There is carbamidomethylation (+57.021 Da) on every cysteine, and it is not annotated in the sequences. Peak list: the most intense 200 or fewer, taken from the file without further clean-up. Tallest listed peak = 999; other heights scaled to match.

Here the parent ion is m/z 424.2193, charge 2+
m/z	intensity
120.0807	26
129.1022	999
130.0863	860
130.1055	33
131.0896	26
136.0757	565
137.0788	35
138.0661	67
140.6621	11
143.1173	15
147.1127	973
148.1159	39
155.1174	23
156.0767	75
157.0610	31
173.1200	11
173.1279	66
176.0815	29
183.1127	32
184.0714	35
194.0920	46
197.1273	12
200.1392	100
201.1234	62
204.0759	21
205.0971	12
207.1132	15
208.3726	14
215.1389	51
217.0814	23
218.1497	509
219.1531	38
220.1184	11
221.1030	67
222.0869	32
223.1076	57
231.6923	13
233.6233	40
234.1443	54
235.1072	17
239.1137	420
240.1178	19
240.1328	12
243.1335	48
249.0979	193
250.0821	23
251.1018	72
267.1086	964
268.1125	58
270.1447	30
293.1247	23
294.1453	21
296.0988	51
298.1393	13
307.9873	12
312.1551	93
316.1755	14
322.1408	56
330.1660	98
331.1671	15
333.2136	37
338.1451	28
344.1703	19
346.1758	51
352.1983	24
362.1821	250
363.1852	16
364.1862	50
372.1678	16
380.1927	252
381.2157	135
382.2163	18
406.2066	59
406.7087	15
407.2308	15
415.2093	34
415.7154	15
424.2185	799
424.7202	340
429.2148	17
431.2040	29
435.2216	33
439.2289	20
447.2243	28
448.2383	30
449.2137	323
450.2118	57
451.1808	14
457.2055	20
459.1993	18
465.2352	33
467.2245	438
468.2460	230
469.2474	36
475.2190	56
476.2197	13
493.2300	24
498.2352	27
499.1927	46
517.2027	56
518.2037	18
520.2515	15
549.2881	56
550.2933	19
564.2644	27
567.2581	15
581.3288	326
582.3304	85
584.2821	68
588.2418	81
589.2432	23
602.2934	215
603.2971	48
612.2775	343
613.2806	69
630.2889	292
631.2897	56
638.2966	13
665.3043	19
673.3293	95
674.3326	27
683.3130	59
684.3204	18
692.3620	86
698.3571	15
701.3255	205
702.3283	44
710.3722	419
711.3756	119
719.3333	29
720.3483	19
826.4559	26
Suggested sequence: HEISYAK (0.99)
Elemental formula: C38H58N10O12
Backbone bonds with an ion: 6 of 6
Observed mass: 846.424 Da
Cleavage: one end was not made by the enzyme
Annotated peaks: y1 +K 147.11, y2 +A 218.15, y3 +Y 381.22, y4 +S 468.25, y5 +I 581.33, y6 +E 710.37, b2 +HE 267.11, b3 +I 380.19, b4 +S 467.22, b5 +Y 630.29, b6 +A 701.33, y1-H2O 129.10, y1-NH3 130.09, y2-H2O 200.14, y2-NH3 201.12, y3-NH3 364.19, y6-H2O 692.36, b2-H2O 249.10, b3-H2O 362.18, b4-H2O 449.21, b5-H2O 612.28, b6-H2O 683.31, a2 239.11, a3 352.20, a4 439.23, a5 602.29, a6 673.33, prec-H2O^2+ 415.21, prec^2+ 424.22, YA-CO internal 207.11, EI-CO internal 215.14, SY-CO internal 223.11, YA internal 235.11, EI internal 243.13, SY internal 251.10, EIS-H2O internal 312.16, SYA internal 322.14, EIS internal 330.17, ISYA internal 435.22, EISY internal 493.23, imm Y 136.08, y1-H2O M+1 130.11, y1-NH3 M+1 131.09, imm Y M+1 137.08, y1 M+1 148.12, y2 M+1 219.15, a2 M+1 240.12, b2 M+1 268.11, EIS internal M+1 331.17, b3-H2O M+1 363.19, y3 M+1 382.22, prec^2+ M+1 424.72, y4 M+1 469.25, y5 M+1 582.33, a5 M+1 603.30, b5-H2O M+1 613.28, b5 M+1 631.29, a6 M+1 674.33, b6-H2O M+1 684.32, b6 M+1 702.33, y6 M+1 711.38

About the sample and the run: Protein digestion was performed with trypsin. Instrument = Orbitrap Exploris 480; fragmentation = HCD.